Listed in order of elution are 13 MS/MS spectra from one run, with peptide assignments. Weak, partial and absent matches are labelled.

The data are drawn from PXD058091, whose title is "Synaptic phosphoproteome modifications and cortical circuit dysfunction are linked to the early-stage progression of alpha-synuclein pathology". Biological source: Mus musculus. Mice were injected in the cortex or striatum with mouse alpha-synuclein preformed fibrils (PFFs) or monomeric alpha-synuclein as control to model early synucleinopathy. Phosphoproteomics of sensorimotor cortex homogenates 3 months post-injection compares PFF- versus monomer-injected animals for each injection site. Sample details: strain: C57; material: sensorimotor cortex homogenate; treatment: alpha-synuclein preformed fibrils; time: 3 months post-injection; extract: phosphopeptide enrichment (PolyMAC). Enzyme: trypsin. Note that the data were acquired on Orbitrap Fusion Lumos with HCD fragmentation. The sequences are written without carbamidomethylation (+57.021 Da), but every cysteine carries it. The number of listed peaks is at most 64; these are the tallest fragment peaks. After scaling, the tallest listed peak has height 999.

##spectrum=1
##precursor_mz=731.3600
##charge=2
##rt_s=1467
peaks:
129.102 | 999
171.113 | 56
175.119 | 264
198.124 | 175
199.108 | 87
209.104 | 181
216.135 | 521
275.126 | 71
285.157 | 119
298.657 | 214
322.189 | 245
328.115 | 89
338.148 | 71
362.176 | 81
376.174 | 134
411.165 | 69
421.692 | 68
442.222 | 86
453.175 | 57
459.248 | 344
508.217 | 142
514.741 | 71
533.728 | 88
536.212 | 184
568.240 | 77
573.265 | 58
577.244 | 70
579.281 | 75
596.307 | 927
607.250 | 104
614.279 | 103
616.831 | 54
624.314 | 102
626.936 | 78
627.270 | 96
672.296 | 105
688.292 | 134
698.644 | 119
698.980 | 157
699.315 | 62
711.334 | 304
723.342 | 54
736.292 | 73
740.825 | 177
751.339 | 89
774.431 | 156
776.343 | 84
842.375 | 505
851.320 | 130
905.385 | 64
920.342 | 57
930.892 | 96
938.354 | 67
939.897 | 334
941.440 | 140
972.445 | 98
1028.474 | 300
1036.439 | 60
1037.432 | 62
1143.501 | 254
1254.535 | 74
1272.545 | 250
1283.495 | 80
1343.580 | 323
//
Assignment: VDRSDDGVAVICR
Confidence: 90%
Not ruled out: none close
PTMs: only the fixed ones | Cleavages seen: 4 of 12 | From protein: Cell adhesion molecule 2 (Cadm2, Q8BLQ9) | Measured neutral mass: 1460.705 Da
Explained peaks: 175.119 y1, 573.265 b5, 624.314 y11 2+, 688.292 b6, 774.431 y7

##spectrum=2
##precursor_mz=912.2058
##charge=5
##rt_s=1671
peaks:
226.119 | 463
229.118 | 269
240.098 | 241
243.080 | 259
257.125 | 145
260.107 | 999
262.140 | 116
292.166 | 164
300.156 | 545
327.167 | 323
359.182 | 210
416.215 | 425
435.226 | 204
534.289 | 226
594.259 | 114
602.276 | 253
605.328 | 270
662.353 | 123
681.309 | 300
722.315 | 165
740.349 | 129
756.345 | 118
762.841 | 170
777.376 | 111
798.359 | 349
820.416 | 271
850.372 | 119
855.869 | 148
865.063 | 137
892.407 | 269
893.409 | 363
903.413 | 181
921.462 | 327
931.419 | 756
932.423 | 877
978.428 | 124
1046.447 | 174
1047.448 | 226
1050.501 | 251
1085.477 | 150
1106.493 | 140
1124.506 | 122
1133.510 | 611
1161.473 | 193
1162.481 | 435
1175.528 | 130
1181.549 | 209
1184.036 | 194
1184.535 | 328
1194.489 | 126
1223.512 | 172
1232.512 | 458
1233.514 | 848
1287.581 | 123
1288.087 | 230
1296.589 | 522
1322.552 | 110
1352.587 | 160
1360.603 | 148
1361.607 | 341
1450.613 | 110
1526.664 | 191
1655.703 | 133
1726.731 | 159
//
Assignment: MQVDQEEPHTEEQQQQPQTPAENKAESEEMETSQAGSKDK
Confidence: 90%
Not ruled out: none close
PTMs: none | Cleavages seen: 15 of 39 | From protein: Heat shock 70 kDa protein 4 (Hspa4, Q61316) | Measured neutral mass: 4555.993 Da
Explained peaks: 243.080 b2-NH3, 257.125 internal QAG, 260.107 b2, 262.140 y2, 327.167 internal PQT, 534.289 y5, 605.328 y6, 722.315 internal PHTEEQ, 820.416 y8, 921.462 y9, 1050.501 y10, 1124.506 y21-H2O 2+, 1133.510 y21 2+, 1175.528 y22-NH3 2+, 1181.549 y11, 1184.036 y22 2+, 1184.535 y22 2+ M+1, 1287.581 y24-H2O 2+, 1288.087 y24-NH3 2+, 1296.589 y24 2+, 1360.603 y25 2+, 1526.664 y14, 1655.703 y15, 1726.731 y16
Another precursor seems to contribute: LDAYKADDPTMGEGPDK (2+), giving 229.118 b2, 300.156 b3, 416.215 y4, 602.276 y6, 662.353 b6, 777.376 b7, 892.407 b8, 931.419 y9, 1046.447 y10, 1161.473 y11, 1232.512 y12

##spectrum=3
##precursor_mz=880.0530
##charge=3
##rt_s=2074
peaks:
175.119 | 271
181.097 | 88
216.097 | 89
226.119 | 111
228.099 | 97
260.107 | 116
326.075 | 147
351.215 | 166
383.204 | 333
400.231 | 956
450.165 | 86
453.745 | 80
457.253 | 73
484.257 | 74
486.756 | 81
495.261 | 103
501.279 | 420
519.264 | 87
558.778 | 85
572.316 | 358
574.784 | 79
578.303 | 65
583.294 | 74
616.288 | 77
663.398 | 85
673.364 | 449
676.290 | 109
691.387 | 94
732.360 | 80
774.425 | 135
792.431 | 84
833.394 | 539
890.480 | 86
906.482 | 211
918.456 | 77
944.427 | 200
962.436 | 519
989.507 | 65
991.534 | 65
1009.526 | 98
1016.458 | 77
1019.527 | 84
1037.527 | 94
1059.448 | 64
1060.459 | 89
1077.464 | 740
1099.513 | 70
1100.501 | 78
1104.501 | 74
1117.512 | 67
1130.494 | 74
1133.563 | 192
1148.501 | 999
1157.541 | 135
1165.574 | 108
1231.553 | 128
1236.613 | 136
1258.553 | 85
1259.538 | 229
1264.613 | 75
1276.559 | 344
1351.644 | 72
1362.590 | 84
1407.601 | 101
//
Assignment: SGT[Phospho]PPRPGSVTNMQADECTATPQR
Confidence: 90%
Not ruled out: S[Phospho]GTPPRPGSVTNMQADECTATPQR [10%]
The doubt is over which residue is modified.
PTMs: phosphorylation on T3 | Cleavages seen: 14 of 23 | From protein: Serine/arginine repetitive matrix protein 2 (Srrm2, Q8BTI8) | Measured neutral mass: 2637.137 Da
Explained peaks (first sequence): 175.119 y1, 216.097 internal TN, 226.119 internal PQ, 228.099 b3-H3PO4, 260.107 internal MQ, 326.075 b3, 351.215 internal PPR, 383.204 y3-NH3, 400.231 y3, 484.257 y4-NH3, 501.279 y4, 572.316 y5, 578.303 b6-H3PO4, 673.364 y6, 732.360 b15-H3PO4 2+, 833.394 y7, 944.427 y8-H2O, 962.436 y8, 1016.458 b10, 1019.527 b11-H3PO4, 1059.448 y9-H2O, 1077.464 y9, 1117.512 b11, 1130.494 y10-H2O, 1133.563 b12-H3PO4, 1148.501 y10, 1231.553 b12, 1258.553 y11-H2O, 1259.538 y11-NH3, 1264.613 b13-H3PO4, 1276.559 y11, 1362.590 b13, 1407.601 y12

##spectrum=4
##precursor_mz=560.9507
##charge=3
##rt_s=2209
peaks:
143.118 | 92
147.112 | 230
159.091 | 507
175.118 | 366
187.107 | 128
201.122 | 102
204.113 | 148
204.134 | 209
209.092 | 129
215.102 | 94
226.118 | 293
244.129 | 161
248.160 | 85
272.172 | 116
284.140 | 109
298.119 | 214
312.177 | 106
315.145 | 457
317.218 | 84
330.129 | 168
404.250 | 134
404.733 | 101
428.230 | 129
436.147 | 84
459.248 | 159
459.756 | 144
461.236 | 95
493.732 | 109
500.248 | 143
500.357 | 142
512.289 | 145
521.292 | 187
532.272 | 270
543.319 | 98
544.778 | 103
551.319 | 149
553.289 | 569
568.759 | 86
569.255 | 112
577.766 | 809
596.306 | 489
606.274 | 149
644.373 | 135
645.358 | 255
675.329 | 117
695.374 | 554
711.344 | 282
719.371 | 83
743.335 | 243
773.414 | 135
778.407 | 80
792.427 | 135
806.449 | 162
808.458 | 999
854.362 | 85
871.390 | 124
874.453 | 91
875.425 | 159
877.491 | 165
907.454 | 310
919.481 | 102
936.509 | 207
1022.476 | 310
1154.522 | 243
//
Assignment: DKLGIPWQHSENEK
Confidence: 90%
Not ruled out: none close
PTMs: none | Cleavages seen: 6 of 13 | From protein: Guanine nucleotide-binding protein subunit alpha-12 (Gna12, P27600) | Measured neutral mass: 1679.830 Da
Explained peaks: 147.112 y1, 159.091 immonium W, 226.118 b2-H2O, 244.129 b2, 568.759 y9-H2O 2+, 569.255 y9-NH3 2+, 577.766 y9 2+, 606.274 y5, 743.335 y6, 854.362 y7-NH3, 871.390 y7, 1154.522 y9
Another precursor seems to contribute: WQIVHFHR (2+), giving 175.118 y1, 312.177 y2, 315.145 b2, 428.230 b3, 459.248 y3, 596.306 y4, 695.374 y5, 808.458 y6

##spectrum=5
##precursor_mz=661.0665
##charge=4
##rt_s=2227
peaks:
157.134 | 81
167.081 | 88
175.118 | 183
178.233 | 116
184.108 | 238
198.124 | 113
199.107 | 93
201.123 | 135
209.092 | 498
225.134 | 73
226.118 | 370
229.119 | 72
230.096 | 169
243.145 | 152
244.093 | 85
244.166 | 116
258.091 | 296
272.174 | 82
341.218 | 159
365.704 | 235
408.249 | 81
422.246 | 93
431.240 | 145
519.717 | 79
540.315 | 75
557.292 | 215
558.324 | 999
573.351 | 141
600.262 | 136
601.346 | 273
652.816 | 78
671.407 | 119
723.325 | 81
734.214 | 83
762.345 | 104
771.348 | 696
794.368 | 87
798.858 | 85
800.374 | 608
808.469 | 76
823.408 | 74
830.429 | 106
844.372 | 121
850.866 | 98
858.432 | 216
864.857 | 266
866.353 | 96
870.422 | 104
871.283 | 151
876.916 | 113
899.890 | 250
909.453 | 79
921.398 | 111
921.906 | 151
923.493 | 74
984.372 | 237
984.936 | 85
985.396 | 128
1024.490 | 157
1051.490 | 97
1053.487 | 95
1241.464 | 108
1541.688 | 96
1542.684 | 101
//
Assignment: NKPPVHGLPCPGGCSCDHIPGSGLK
Confidence: 90%
Not ruled out: none close
PTMs: only the fixed ones | Cleavages seen: 9 of 24 | From protein: SLIT and NTRK-like protein 1 (Slitrk1, Q810C1) | Measured neutral mass: 2640.237 Da
Explained peaks: 225.134 b6 3+, 226.118 b2-NH3, 230.096 internal PC-CO, 243.145 b2, 258.091 internal PC, 365.704 b7 2+, 422.246 b8 2+, 431.240 internal PPVH, 540.315 y6-H2O, 558.324 y6, 600.262 y17 3+, 601.346 internal PPVHGL, 671.407 y7, 762.345 y15-H2O 2+, 771.348 y15 2+, 800.374 y23 3+, 808.469 y8, 899.890 y17 2+, 923.493 y9, 984.936 y19 2+, 1541.688 y15, 1542.684 y15 M+1

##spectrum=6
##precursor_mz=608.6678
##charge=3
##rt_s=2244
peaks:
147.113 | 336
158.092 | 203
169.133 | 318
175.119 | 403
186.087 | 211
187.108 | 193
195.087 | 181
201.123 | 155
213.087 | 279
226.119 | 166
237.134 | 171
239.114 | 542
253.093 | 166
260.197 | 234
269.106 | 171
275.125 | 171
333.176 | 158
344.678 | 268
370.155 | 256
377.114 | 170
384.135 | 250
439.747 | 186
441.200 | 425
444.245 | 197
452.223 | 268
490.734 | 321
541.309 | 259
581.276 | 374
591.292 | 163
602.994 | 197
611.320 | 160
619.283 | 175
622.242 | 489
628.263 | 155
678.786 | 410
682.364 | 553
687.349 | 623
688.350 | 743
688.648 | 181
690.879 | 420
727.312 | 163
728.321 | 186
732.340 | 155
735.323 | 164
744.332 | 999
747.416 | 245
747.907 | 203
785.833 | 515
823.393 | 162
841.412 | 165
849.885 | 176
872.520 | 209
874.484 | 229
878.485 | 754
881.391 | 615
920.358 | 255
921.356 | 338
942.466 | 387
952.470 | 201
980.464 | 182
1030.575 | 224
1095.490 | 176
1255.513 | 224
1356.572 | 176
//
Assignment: SDKLHELEKENLQLK
Confidence: 90%
Not ruled out: none close
PTMs: none | Cleavages seen: 5 of 14 | From protein: Girdin (Ccdc88a, Q5SNZ0) | Measured neutral mass: 1822.982 Da
Explained peaks: 147.113 y1, 260.197 y2, 444.245 b4, 602.994 parent-NH3 3+, 682.364 y11-NH3 2+, 690.879 y11 2+, 747.416 y12 2+, 872.520 y7, 952.470 b8
Another precursor seems to contribute: THMHDLKDVTCDVHYENYR (4+), giving 175.119 y1, 239.114 b2, 370.155 b3, 452.223 y3, 622.242 b5, 735.323 b6, 744.332 y5, 881.391 y6, 980.464 y7, 1095.490 y8, 1255.513 y9, 1356.572 y10

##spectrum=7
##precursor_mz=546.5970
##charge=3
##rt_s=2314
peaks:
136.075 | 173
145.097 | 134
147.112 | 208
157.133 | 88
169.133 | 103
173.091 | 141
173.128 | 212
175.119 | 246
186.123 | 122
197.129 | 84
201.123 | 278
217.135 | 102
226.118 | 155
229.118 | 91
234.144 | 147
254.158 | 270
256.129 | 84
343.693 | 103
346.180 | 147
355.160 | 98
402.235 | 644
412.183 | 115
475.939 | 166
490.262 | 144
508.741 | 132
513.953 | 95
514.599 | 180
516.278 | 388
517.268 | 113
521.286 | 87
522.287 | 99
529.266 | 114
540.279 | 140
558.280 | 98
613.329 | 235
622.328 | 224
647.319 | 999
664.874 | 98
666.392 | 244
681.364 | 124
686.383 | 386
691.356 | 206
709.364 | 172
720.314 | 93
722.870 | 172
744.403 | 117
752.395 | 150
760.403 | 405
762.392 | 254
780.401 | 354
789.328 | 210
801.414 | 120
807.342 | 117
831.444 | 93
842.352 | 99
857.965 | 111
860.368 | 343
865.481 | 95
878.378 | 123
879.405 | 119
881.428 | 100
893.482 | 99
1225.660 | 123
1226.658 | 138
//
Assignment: RPIS[Phospho]ADSAIMNPASK
Confidence: 99%
Not ruled out: none close
PTMs: phosphorylation on S4 | Cleavages seen: 9 of 14 | Measured neutral mass: 1636.769 Da
Explained peaks: 147.112 y1, 175.119 b3-H2O 2+, 234.144 y2, 254.158 b2, 256.129 internal PAS, 402.235 y4, 508.741 y10-NH3 2+, 516.278 y5, 622.328 b6-H3PO4, 647.319 y6, 709.364 b7-H3PO4, 720.314 b6, 760.403 y7, 780.401 b8-H3PO4, 789.328 b7-H2O, 807.342 b7, 831.444 y8, 860.368 b8-H2O, 878.378 b8, 893.482 b9-H3PO4

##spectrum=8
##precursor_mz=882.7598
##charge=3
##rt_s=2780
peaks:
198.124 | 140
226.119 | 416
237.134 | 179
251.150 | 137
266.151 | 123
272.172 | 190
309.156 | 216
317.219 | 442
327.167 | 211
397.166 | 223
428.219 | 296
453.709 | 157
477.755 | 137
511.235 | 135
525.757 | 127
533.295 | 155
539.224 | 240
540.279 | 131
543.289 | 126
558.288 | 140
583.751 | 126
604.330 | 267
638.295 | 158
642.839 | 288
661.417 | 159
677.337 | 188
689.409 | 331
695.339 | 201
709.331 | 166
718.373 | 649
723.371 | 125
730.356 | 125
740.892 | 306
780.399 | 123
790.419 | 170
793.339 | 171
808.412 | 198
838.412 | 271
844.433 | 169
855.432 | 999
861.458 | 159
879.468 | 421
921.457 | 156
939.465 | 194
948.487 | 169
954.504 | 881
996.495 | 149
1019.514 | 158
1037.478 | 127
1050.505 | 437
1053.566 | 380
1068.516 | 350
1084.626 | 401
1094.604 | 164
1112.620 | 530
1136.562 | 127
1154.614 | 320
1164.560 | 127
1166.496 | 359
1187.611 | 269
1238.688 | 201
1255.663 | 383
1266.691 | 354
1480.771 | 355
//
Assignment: KS[Phospho]SSSVHLMEPQTTVVHNATDGIK
Confidence: 35%
Not ruled out: KSSSS[Phospho]VHLMEPQTTVVHNATDGIK [20%]; KSSS[Phospho]SVHLMEPQTTVVHNATDGIK [20%]; KSS[Phospho]SSVHLMEPQTTVVHNATDGIK [20%]
The doubt is over which residue is modified.
From protein: Calcium/calmodulin-dependent protein kinase II gamma (Camk2g, A0A286YCB8) | Measured neutral mass: 2645.258 Da
Explained peaks (first sequence): 198.124 b2-H3PO4, 226.119 internal PQ, 237.134 internal VH, 251.150 internal HL, 309.156 internal PQT-H2O, 317.219 y3, 327.167 internal PQT, 397.166 b7 2+, 428.219 y8 2+, 453.709 b8 2+, 477.755 y9 2+, 511.235 internal HLME, 533.295 y5, 558.288 b6-H3PO4, 583.751 b10 2+, 604.330 y6, 695.339 b7-H3PO4, 718.373 y7, 740.892 y14 2+, 838.412 y8-NH3, 855.432 y8, 939.465 b9-H3PO4, 954.504 y9, 1053.566 y10, 1068.516 b10-H3PO4, 1154.614 y11, 1166.496 b10, 1255.663 y12, 1480.771 y14

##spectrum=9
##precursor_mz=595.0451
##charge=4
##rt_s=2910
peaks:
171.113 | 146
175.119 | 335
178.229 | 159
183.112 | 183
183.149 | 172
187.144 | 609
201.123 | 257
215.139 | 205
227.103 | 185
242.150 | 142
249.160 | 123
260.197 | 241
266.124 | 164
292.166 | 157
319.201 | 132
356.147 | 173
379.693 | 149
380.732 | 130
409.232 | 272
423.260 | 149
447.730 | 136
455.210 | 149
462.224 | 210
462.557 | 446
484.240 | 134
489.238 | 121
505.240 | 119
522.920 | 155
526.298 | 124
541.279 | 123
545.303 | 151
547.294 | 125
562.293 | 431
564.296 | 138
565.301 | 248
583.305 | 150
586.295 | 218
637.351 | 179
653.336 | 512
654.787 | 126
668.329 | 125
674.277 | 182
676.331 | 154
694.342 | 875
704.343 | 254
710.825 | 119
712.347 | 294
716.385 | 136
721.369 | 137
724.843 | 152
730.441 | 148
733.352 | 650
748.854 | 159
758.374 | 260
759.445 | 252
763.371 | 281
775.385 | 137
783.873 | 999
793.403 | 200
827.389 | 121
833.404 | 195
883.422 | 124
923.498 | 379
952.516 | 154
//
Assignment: EVKPEEVTCSEHCLQKYLK
Confidence: 99%
Not ruled out: none close
PTMs: only the fixed ones | Cleavages seen: 9 of 18 | From protein: Mitochondrial import inner membrane translocase subunit Tim9 (Timm9, Q9WV98) | Measured neutral mass: 2376.151 Da
Explained peaks: 201.123 a2, 260.197 y2, 356.147 internal PEE, 423.260 y3, 447.730 b8-H2O 2+, 484.240 internal KPEE, 489.238 y11 3+, 522.920 y12 3+, 545.303 y8 2+, 565.301 b5-H2O, 583.305 b5, 653.336 y10 2+, 694.342 b6-H2O, 712.347 b6, 724.843 y11-NH3 2+, 733.352 y11 2+, 783.873 y12 2+, 793.403 b7-H2O, 833.404 y13 2+, 952.516 y7

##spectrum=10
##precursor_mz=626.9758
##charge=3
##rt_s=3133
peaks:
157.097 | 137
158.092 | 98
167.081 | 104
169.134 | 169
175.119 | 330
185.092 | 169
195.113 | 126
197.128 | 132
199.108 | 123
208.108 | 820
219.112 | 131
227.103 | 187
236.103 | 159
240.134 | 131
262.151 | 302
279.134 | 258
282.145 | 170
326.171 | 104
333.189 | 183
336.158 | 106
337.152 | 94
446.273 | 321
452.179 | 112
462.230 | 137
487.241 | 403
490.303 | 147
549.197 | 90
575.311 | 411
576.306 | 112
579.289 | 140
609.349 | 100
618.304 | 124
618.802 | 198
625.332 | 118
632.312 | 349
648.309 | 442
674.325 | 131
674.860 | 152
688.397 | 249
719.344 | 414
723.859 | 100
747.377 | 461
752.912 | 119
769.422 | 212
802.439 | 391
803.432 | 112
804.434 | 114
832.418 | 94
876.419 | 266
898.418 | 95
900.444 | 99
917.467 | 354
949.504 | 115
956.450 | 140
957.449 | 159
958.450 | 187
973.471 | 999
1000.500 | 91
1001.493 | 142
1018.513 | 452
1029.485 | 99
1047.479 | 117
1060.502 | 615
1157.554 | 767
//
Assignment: SSS[Phospho]PIRLPEISGGQTNR
Confidence: 55%
Not ruled out: S[Phospho]SSPIRLPEISGGQTNR [20%]; SS[Phospho]SPIRLPEISGGQTNR [15%]
The doubt is over which residue is modified.
From protein: 1-phosphatidylinositol 3-phosphate 5-kinase (Pikfyve, Q9Z1T6) | Measured neutral mass: 1877.906 Da
Explained peaks (first sequence): 158.092 y1-NH3, 175.119 y1, 575.311 b11-H3PO4 2+, 632.312 y6, 719.344 y7, 769.422 y14 2+, 832.418 y8, 900.444 b8-H2O, 949.504 b9-H3PO4, 1029.485 b9-H2O, 1047.479 b9

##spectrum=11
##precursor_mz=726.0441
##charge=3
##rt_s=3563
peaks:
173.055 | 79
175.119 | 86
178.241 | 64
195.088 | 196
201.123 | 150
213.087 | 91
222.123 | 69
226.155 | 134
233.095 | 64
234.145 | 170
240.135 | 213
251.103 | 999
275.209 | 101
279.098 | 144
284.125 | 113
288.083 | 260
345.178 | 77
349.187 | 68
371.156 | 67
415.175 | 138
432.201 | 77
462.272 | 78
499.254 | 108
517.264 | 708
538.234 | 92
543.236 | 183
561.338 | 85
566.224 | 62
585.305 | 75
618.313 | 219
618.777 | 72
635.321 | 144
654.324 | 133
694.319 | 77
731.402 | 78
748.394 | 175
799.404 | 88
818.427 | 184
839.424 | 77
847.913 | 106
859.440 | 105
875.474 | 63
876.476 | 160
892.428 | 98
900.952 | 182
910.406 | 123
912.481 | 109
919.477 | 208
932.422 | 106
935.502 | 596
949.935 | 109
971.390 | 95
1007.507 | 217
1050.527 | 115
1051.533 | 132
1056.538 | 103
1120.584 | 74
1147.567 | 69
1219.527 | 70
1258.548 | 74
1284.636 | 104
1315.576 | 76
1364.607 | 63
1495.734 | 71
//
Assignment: EKPKPTPDYLMQLMNDKK
Confidence: 90%
Not ruled out: none close
PTMs: none | Cleavages seen: 6 of 17 | From protein: KH domain-containing RNA-binding protein QKI (Qki, Q9QYS9) | Measured neutral mass: 2175.110 Da
Explained peaks: 240.135 b2-H2O, 275.209 y2, 635.321 y5, 859.440 y7-NH3, 875.474 b8-H2O, 876.476 y7, 1007.507 y8, 1056.538 b9, 1120.584 y9, 1495.734 y12

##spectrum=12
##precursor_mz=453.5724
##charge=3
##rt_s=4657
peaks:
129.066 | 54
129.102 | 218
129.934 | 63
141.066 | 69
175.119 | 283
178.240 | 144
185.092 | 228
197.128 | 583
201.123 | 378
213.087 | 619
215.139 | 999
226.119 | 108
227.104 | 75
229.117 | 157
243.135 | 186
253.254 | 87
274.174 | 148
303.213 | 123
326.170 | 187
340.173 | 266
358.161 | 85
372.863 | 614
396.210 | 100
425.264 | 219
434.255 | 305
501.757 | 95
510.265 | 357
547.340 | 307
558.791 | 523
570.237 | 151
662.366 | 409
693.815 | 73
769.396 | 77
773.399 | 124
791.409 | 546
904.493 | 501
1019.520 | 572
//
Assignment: ELPDLEDLMKR
Confidence: 99%
Not ruled out: none close
PTMs: none | Cleavages seen: 9 of 10 | From protein: Glyoxalase domain-containing protein 4 (Glod4, Q9CPV4) | Measured neutral mass: 1357.695 Da
Explained peaks: 175.119 y1, 185.092 internal PD-CO, 201.123 internal DL-CO, 213.087 internal PD, 215.139 a2, 229.117 internal DL, 243.135 b2, 274.174 y4 2+, 303.213 y2, 326.170 internal LPD, 358.161 internal DLE, 372.863 y9 3+, 396.210 y6 2+, 434.255 y3, 510.265 y8 2+, 547.340 y4, 558.791 y9 2+, 662.366 y5, 773.399 y6-H2O, 791.409 y6, 904.493 y7, 1019.520 y8

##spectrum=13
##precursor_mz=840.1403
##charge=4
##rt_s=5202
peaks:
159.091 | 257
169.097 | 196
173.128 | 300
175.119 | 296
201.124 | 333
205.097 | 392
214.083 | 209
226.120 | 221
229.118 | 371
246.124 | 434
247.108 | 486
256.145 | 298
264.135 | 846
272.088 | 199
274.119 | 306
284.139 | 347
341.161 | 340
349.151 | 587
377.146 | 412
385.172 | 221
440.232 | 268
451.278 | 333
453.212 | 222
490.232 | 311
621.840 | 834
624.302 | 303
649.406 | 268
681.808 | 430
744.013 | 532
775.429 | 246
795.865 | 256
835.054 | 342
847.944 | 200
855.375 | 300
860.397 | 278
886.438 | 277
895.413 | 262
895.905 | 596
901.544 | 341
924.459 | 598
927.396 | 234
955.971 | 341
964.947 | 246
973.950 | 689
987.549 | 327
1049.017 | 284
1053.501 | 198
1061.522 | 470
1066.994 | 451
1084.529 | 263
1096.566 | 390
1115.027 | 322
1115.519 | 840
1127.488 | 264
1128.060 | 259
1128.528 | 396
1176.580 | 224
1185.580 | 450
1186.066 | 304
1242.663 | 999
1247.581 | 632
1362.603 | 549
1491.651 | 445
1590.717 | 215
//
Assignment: S[Phospho]GSYLNSSINSAWSEHSLDPEDIRDELKK
Confidence: 40%
Not ruled out: SGS[Phospho]YLNSSINSAWSEHSLDPEDIRDELKK [30%]; SGSYLNSS[Phospho]INSAWSEHSLDPEDIRDELKK [5%]; SGSYLNS[Phospho]SINSAWSEHSLDPEDIRDELKK [5%]
The doubt is over which residue is modified.
From protein: Metabotropic glycine receptor (Gpr158, Q8C419) | Measured neutral mass: 3356.532 Da
Explained peaks (first sequence): 159.091 immonium W, 214.083 b3-H3PO4, 377.146 b4-H3PO4, 451.278 y7 2+, 453.212 internal HSLD, 490.232 b5-H3PO4, 621.840 y10 2+, 847.944 y14 2+, 901.544 y7, 955.971 y16 2+, 1049.017 y17 2+, 1084.529 y18 2+, 1128.060 y19 2+, 1176.580 y20-NH3 2+, 1242.663 y10